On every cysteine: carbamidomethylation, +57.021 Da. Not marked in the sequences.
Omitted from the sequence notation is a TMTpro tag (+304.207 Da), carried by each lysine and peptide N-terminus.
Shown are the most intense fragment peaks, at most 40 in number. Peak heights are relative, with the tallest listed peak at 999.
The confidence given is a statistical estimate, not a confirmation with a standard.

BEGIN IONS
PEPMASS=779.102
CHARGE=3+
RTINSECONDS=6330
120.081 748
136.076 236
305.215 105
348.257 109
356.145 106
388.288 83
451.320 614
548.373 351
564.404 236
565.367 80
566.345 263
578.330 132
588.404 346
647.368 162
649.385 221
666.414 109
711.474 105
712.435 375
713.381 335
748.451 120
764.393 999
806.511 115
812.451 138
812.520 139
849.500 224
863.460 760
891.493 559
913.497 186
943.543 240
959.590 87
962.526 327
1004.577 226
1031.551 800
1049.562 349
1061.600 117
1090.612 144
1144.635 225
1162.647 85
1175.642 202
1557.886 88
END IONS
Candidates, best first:
#1 CIADVVSLFITVM(ox)DK 0.99
PTMs: oxidation on M13; Elemental formula: C92[13C]14H177N19[15N]4O30S2; Intensity explained: 61%
Ion assignments: 451.320 y1, 566.345 y2, 713.381 y3, 812.451 y4, 913.497 y5, 578.330 b2, 764.393 b4, 863.460 b5, 962.526 b6, 1049.562 b7, 1162.647 b8, 649.385 y3-64, 748.451 y4-64, 849.500 y5-64, 1031.551 b7-18, 1144.635 b8-18, 120.081 F immonium, 305.215 whole tag

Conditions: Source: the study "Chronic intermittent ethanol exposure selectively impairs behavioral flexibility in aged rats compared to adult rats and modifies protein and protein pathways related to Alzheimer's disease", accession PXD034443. Sample species: Rattus norvegicus. enzyme=trypsin. The experiment used Q Exactive HF as its mass spectrometer.